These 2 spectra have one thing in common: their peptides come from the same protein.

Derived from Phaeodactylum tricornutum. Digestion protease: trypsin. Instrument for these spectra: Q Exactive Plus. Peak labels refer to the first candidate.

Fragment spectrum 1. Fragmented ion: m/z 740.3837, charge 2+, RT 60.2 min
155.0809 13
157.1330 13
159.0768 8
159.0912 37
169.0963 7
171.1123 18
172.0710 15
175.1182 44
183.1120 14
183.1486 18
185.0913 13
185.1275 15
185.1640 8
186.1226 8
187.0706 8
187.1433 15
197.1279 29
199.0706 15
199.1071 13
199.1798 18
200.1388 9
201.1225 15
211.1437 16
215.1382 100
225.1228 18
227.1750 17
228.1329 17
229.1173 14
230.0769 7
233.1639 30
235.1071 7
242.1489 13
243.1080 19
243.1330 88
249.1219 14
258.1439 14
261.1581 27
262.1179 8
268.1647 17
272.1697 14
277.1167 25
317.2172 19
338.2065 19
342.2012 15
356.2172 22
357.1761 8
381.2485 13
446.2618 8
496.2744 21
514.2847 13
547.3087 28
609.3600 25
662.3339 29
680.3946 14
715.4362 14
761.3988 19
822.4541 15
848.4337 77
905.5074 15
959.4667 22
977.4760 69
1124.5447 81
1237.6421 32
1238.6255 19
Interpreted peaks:
y3 +GLK 317.2172
y4 +E 446.2618
y5 +T 547.3087
y6 +D 662.3339
y7 +V 761.3988
y8 +S 848.4337
y9 +E 977.4760
y10 +F 1124.5447
b2 +EL 243.1330
b3 +L 356.2172
y9-H2O 959.4667
b2-H2O 225.1228
b3-H2O 338.2065
a2 215.1382
internal-EG-CO 159.0768
internal-GL 171.1123
internal-EG 187.0706
internal-LL-CO 199.1798
internal-LL 227.1750
internal-LF-CO 233.1639
internal-FE-CO 249.1219
internal-LF 261.1581
internal-FE 277.1167
Peptide: ELLFESVDTEGLK
Confidence in the match: very strong

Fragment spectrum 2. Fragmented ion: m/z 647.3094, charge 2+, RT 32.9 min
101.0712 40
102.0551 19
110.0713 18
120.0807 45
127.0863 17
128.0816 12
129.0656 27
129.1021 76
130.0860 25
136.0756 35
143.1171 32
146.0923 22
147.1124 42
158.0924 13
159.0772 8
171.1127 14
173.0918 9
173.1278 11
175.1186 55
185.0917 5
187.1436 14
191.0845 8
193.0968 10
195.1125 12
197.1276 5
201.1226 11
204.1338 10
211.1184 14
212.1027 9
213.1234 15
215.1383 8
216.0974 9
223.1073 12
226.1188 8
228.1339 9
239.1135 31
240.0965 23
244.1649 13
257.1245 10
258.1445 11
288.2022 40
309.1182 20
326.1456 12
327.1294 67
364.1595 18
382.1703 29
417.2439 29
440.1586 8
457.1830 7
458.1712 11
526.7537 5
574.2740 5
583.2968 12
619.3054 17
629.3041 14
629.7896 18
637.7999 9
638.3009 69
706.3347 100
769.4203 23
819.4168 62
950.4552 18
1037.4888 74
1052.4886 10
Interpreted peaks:
y1 +R 175.1186
y2 +L 288.2022
y3 +E 417.2439
y5 +SD 619.3054
y6 +S 706.3347
y7 +L 819.4168
y8 +M 950.4552
y9 +S 1037.4888
b2 +QQ 257.1245
y1-NH3 158.0924
y10-H2O++ 574.2740
b2-H2O 239.1135
b2-NH3 240.0965
b3-H2O 326.1456
b3-NH3 327.1294
b4-H2O 457.1830
b4-NH3 458.1712
a1 101.0712
prec-H2O++ 638.3009
internal-LS-CO 173.1278
internal-LS 201.1226
internal-QS 216.0974
Imm-E 102.0551
Peptide: QQSMLSSDELR
Confidence in the match: very strong

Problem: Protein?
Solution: Solute carrier protein 4 family (ptSLC4-1, L8B0B5).

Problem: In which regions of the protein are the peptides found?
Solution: ELLFESVDTEGLK (286-298), QQSMLSSDELR (580-590).

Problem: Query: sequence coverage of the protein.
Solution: Sequence coverage: 24/612 residues, 4%.